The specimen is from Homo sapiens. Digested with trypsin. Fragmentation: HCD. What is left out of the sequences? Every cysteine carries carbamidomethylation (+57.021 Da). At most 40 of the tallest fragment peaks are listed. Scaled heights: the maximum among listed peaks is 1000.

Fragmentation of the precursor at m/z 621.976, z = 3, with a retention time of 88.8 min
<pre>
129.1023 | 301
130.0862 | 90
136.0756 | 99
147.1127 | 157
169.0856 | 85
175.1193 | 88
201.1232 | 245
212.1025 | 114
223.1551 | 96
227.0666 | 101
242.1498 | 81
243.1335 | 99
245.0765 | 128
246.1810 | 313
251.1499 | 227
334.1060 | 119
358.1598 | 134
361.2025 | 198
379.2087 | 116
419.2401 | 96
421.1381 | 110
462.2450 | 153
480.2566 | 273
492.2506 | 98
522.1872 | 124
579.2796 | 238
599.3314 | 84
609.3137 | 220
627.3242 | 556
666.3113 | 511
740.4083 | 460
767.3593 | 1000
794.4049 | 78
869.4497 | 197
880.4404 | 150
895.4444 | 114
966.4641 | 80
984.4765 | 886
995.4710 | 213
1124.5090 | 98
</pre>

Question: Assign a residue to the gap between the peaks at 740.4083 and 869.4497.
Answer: Delta = 129.0414; match: glutamate (E) (residue mass 129.0426).

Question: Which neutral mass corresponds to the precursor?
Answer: (m/z − 1.00728) × 3 = 1862.906 Da.

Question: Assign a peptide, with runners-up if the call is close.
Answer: HLQTFLEN(deam)ITSSMDVK
Certainty: near certain, 99%
Next best: -

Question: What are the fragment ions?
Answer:
147.1127: y1
246.1810: y2
492.2506: y4
579.2796: y5
666.3113: y6
767.3593: y7
880.4404: y8
995.4710: y9
1124.5090: y10
251.1499: b2
379.2087: b3
480.2566: b4
627.3242: b5
740.4083: b6
869.4497: b7
984.4765: b8
129.1023: y1-H2O
130.0862: y1-NH3
462.2450: b4-H2O
609.3137: b5-H2O
966.4641: b8-H2O
223.1551: a2
599.3314: a5
227.0666: int. EN(deam)-H2O
242.1498: int. LQ
243.1335: int. LE
245.0765: int. EN(deam)
334.1060: int. SMD
358.1598: int. LEN(deam)
421.1381: int. SSMD